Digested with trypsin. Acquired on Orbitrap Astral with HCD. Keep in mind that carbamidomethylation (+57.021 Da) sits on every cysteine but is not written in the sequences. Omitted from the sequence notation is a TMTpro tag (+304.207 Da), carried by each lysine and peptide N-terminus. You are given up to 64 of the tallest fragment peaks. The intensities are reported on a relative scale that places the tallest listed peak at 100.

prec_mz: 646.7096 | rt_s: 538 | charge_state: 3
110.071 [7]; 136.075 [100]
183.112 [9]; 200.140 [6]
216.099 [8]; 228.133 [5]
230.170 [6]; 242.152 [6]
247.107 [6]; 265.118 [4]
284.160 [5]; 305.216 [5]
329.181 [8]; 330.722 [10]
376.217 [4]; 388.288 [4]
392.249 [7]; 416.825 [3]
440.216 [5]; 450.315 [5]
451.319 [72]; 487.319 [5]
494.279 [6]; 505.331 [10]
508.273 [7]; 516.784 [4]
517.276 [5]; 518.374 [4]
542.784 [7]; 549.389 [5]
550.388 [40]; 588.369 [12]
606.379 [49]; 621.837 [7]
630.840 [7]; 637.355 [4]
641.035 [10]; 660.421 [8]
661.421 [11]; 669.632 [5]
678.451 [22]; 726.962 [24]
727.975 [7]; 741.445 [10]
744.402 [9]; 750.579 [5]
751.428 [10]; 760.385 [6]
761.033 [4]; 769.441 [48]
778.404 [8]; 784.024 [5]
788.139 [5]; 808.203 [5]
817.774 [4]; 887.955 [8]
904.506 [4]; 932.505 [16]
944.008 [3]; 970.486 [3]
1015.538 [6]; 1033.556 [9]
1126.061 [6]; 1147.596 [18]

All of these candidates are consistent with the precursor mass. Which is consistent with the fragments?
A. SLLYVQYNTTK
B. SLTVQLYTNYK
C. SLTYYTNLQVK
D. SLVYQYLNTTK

Option C: SLTYYTNLQVK. Matched b and y fragment ions: 3 for A, 4 for B, 10 for C and 3 for D.

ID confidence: high, 99%
Assigned peaks: [(136.075, "Y immonium"), (200.140, "internal NL-28"), (216.099, "internal TN"), (228.133, "internal NL"), (242.152, "internal LQ"), (247.107, "internal TY-18"), (265.118, "internal TY"), (305.216, "tag ion"), (329.181, "internal TNL"), (392.249, "b(1)"), (451.319, "y(1)"), (487.319, "b(2)-18"), (505.331, "b(2)"), (550.388, "y(2)"), (588.369, "b(3)-18"), (606.379, "b(3)"), (641.035, "parent-17^3"), (661.421, "y(3)-17"), (678.451, "y(3)"), (741.445, "a(4)"), (751.428, "b(4)-18"), (769.441, "b(4)"), (904.506, "a(5)"), (932.505, "b(5)"), (1015.538, "b(6)-18"), (1033.556, "b(6)"), (1147.596, "b(7)")]